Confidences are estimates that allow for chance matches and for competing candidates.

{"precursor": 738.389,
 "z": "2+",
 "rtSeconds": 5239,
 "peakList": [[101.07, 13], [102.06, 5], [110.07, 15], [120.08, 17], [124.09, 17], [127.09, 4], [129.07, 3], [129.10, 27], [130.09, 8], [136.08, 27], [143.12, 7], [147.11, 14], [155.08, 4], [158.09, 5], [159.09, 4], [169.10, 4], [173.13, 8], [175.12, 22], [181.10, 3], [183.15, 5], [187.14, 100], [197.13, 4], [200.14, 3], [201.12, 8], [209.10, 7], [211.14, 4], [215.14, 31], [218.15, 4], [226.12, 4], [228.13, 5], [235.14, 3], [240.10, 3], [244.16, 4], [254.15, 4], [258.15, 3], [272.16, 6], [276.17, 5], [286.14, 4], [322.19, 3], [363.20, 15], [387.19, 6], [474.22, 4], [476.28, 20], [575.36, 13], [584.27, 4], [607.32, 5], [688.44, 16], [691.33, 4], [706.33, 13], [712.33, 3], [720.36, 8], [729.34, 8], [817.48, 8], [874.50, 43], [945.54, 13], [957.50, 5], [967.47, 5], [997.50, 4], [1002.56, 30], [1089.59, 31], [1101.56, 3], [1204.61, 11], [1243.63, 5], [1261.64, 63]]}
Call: TLGDSGAGELVLSTR (0.99)
Explained intensity: 66%
Backbone bonds with an ion: 13 of 14
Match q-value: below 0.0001
Protein match: Platelet-derived growth factor receptor beta (Pdgfrb, P05622)
Protein positions: 355-369
Matched peaks:
175.12,y1
276.17,y2
363.20,y3
476.28,y4
575.36,y5
688.44,y6
817.48,y7
874.50,y8
945.54,y9
1002.56,y10
1089.59,y11
1204.61,y12
1261.64,y13
215.14,b2
272.16,b3
387.19,b4
474.22,b5
158.09,y1-NH3
1243.63,y13-H2O
197.13,b2-H2O
254.15,b3-H2O
584.27,b7-H2O
187.14,a2
244.16,a3
101.07,internal GA-CO
129.07,internal GA
173.13,internal LS-CO
201.12,internal LS
286.14,internal LGD
102.06,E immonium

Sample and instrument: The sample was sourced from Mus musculus. The sample: genotype: wild type; material: lung; extract: integral membrane fraction (carbonate-extracted); time: adult. Digestion: trypsin.